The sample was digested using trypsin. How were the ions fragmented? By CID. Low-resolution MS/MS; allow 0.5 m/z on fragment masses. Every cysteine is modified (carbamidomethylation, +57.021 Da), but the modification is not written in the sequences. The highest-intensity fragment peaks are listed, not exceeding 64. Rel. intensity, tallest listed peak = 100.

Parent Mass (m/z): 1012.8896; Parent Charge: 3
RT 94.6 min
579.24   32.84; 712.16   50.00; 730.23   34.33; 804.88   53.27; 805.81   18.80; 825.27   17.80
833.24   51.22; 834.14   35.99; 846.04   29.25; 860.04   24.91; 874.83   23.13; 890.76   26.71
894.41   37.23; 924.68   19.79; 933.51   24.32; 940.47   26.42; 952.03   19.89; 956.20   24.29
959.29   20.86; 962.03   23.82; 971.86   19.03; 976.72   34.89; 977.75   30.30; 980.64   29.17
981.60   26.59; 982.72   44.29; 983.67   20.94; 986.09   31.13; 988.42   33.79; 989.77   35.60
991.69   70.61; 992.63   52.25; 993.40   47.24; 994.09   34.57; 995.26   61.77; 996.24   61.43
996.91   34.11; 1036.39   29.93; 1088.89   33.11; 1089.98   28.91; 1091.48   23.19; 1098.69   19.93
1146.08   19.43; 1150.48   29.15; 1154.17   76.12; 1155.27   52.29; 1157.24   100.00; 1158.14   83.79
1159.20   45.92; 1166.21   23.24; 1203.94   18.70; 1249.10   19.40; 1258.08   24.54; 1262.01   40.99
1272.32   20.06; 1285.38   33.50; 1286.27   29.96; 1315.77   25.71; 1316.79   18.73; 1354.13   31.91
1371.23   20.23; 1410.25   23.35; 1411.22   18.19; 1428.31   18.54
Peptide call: GIDMVTINPAM[Oxidation]VIGPLLQPTLNTSAAAIAK
Match probability: 0.45
Alternative assignments: GIDM[Oxidation]VTINPAMVIGPLLQPTLNTSAAAIAK (confidence 0.10)
The fragments leave the site open.
Explained peaks under the best match: {"y12++": 579.24, "b7": 730.23, "y16++": 804.88, "y17++": 833.24, "y9": 846.04, "b18++": 940.47, "y10": 959.29, "y23++": 1154.17, "y12": 1157.24, "y12 M+1": 1158.14, "y13": 1285.38, "y13 M+1": 1286.27, "b13": 1371.23, "b28++": 1410.25, "b14": 1428.31}